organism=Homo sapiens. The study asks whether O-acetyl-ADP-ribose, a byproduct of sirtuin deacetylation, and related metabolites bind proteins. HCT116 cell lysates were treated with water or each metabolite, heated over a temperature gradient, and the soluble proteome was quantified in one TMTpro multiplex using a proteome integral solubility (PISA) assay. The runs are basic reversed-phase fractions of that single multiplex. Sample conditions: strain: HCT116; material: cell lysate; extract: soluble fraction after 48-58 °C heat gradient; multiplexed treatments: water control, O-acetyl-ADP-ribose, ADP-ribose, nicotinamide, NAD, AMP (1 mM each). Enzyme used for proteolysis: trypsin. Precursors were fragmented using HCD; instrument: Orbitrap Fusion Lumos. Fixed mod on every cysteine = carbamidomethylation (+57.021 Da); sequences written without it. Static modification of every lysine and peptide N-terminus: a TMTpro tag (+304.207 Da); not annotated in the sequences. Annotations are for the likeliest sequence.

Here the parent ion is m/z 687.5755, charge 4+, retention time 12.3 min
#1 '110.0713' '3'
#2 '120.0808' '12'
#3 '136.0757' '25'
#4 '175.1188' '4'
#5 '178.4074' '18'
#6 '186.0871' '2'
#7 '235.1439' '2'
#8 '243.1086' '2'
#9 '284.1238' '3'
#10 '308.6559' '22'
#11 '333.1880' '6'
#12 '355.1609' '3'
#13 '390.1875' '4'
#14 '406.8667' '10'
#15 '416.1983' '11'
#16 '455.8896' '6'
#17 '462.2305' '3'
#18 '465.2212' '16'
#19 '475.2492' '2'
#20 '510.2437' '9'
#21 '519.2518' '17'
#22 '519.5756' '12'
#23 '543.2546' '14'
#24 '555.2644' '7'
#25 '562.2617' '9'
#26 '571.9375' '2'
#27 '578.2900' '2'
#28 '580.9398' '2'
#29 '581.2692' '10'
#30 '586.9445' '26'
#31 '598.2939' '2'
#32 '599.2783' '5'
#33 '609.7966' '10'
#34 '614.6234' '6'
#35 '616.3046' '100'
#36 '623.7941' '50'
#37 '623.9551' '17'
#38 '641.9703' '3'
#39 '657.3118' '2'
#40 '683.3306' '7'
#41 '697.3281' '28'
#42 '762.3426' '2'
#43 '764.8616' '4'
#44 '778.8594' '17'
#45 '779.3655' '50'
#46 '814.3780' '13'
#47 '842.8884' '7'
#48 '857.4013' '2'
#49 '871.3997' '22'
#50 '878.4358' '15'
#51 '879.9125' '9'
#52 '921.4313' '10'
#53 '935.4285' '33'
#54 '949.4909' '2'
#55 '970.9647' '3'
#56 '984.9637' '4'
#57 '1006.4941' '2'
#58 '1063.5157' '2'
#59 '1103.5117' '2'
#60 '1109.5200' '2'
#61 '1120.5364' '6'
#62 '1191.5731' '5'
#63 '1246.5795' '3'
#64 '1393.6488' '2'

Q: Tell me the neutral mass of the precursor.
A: The calculation (m/z − 1.00728) × 4 returns 2746.273 Da.

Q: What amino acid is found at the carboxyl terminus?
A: Arginine, R.

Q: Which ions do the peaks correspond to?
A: y1 175.1188; y3 333.1880; y4 462.2305; y5 519.2518; y6 616.3046; y6(2+) 308.6559; y7 779.3655; y7(2+) 390.1875; y8 878.4358; y9 1006.4941; y10 1063.5157; y11 1120.5364; y12 1191.5731; b5 949.4909; b5(2+) 475.2492; b6 1109.5200; b6(2+) 555.2644; b7 1246.5795; b7(2+) 623.7941; b7(3+) 416.1983; b8 1393.6488; b8(2+) 697.3281; b8(3+) 465.2212; b9(2+) 778.8594; b9(3+) 519.5756; b10(2+) 814.3780; b10(3+) 543.2546; b11(2+) 842.8884; b11(3+) 562.2617; b12(2+) 871.3997; b12(3+) 581.2692; b13(2+) 935.4285; b13(3+) 623.9551; b14(2+) 984.9637; y6-H2O 598.2939; y6-NH3 599.2783; y7-NH3 762.3426; y11-NH3 1103.5117; internal-GQ 186.0871; internal-GGQ 243.1086; internal-PGE 284.1238; internal-PGEA 355.1609; imm. H 110.0713; imm. F 120.0808; imm. Y 136.0757

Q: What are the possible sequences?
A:
1) TREEECHFYAGGQVYPGEASR (99%)